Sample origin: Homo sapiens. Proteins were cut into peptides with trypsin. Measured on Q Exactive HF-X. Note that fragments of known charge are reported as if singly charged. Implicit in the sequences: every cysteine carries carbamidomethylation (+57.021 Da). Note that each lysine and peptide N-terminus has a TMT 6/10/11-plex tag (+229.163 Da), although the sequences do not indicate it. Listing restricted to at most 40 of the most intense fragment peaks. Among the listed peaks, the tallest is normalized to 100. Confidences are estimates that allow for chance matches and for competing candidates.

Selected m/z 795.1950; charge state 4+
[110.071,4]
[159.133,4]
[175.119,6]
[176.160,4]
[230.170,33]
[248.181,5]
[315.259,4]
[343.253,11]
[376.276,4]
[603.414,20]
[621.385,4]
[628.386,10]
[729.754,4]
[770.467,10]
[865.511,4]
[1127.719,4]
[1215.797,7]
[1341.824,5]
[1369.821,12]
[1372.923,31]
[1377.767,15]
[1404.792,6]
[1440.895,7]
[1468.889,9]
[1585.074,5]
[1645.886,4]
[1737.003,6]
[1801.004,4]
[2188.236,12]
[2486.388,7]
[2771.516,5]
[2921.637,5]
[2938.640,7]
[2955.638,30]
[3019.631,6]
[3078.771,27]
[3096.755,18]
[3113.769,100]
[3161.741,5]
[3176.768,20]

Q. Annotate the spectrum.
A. 175.119 (y1 +R); 603.414 (y3 +AK); 865.511 (y5 +FD); 1377.767 (y10); 343.253 (b1 +L); 628.386 (b4 +IGD); 770.467 (b6 +AA); 1127.719 (b7 +K); 621.385 (b8++ +N); 1369.821 (b9 +Q); 1468.889 (b10 +V); 1801.004 (b13 +AM[Oxidation]N); 1645.886 (y13-CH4SO); 2486.388 (y19-CH4SO); 2771.516 (y22-CH4SO); 1737.003 (b13-CH4SO); 315.259 (a1); 1341.824 (a9); 1440.895 (a10); 230.170 (intact tag)

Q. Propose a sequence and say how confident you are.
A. LIGDAAKNQVAM[Oxidation]NPTNTVFDAKR (high)

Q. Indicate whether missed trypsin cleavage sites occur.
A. Yes; the enzyme missed 2, after K7 and K22.

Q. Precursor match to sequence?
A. Against the calculated m/z of 795.1969, the error is -2.4 ppm.

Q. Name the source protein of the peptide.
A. Heat shock cognate 71 kDa protein (HSPA8, P11142), residues 50 to 72.